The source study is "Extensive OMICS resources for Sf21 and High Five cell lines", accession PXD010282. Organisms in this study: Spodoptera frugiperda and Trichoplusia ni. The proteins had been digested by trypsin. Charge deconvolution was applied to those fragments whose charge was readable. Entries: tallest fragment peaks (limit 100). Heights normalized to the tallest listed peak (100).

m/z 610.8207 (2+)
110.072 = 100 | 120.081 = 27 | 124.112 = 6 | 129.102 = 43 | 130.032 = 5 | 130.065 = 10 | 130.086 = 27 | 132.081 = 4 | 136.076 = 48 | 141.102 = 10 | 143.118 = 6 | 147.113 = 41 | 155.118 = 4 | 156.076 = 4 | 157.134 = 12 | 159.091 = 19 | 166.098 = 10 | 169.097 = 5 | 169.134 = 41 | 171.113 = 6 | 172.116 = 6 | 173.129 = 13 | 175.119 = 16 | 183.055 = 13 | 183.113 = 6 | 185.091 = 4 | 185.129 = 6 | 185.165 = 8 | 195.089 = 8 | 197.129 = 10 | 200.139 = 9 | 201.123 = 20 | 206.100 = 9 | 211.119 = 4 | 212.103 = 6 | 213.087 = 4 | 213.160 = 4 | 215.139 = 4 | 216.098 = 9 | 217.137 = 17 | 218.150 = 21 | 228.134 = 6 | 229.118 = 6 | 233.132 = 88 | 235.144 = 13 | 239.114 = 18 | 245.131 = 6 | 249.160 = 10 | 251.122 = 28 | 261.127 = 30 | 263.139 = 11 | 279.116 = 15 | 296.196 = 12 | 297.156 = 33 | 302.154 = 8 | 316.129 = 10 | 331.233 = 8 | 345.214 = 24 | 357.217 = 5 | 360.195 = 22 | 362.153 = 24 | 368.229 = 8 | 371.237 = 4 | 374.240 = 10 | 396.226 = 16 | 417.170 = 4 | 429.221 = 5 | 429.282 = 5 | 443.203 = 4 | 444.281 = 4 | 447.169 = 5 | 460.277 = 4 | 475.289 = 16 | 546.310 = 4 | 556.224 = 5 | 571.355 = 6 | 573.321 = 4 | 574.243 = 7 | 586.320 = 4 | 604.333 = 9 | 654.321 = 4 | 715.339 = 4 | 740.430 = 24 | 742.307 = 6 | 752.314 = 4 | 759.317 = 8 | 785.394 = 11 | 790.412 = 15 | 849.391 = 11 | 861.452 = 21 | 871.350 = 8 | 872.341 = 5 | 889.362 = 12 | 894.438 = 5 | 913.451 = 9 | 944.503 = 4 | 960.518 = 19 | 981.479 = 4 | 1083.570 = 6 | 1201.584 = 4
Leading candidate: M(+15.99)IVAWETNIK 99%
Modifications: oxidation on M1 | Molecular formula: C55H89N13O16S | Monoisotopic mass: 1219.6271 Da | Precursor error: -0.2 ppm | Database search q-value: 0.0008 | Protein's organism: Spodoptera frugiperda | Measured neutral mass: 1219.627 Da | Order taken from the database: M1-I2, N8-I9
Peak identities:
y1-H2O	129.102
y1-NH3	130.086
y1	147.113
imm W	159.091
b2-CH4SO	197.129
a2	233.132
b2	261.127
b3-CH4SO	296.196
y3-NH3	357.217
b3	360.195
y3	374.240
y4	475.289
y5-H2O	586.320
y5	604.333
y6	790.412
y7	861.452
y8	960.518